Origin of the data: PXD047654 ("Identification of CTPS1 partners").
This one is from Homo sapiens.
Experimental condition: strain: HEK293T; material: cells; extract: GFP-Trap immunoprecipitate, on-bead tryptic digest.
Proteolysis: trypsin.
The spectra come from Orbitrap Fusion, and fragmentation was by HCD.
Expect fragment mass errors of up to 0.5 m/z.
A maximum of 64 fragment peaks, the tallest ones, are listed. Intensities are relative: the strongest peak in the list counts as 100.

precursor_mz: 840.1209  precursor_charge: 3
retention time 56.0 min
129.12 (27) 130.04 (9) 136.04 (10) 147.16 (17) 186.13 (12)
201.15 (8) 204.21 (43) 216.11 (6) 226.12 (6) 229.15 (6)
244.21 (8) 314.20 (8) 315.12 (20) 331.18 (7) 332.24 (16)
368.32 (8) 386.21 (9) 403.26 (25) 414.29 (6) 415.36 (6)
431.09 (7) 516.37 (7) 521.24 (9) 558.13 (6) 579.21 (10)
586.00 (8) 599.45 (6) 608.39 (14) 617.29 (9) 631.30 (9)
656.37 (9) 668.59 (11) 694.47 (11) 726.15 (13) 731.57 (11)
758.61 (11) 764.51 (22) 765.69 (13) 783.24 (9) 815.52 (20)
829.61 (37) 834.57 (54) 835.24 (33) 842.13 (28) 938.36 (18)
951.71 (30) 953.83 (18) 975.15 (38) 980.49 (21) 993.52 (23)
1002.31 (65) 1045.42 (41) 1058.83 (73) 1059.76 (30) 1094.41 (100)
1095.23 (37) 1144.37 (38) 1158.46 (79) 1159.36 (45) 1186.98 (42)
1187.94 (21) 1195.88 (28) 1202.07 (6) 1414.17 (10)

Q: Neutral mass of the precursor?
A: Take the m/z, subtract 1.00728, multiply what remains by 3, and you get 2517.341 Da.

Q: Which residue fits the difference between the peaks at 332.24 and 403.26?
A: Gap of 71.02 observed, consistent with residue mass 71.04 for alanine (A).

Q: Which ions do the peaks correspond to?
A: 129.12 -> y1-18 | 147.16 -> y1 | 186.13 -> y2-18 | 201.15 -> a2 | 204.21 -> y2 | 229.15 -> b2 | 314.20 -> y3-18 | 332.24 -> y3 | 368.32 -> b3-17 | 386.21 -> y4-17 | 403.26 -> y4 | 516.37 -> y5 | 586.00 -> b15^3+ | 617.29 -> y6 | 668.59 -> b17^3+ or y18-18^3+ | 694.47 -> y12^2+ | 764.51 -> y7 | 765.69 -> y7 isotope | 829.61 -> b14^2+ | 834.57 -> p-18^3+ | 951.71 -> b16^2+ or y17-18^2+ | 1002.31 -> b17^2+ | 1058.83 -> b18^2+ | 1094.41 -> b19^2+ | 1158.46 -> b20^2+ | 1186.98 -> b21^2+

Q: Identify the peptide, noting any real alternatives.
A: VERLTMQVSSLQREPFTIAQGK [99%]

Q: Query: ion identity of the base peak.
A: m/z 1094.41 is assigned as b19^2+, that is, the first 19 residues (VERLTMQVSSLQREPFTIA), charge 2+.

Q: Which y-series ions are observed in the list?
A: y1, y2, y3, y4, y5, y6, y7 and y12.

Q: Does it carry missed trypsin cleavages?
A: Missed sites: 2, after R3 and R13.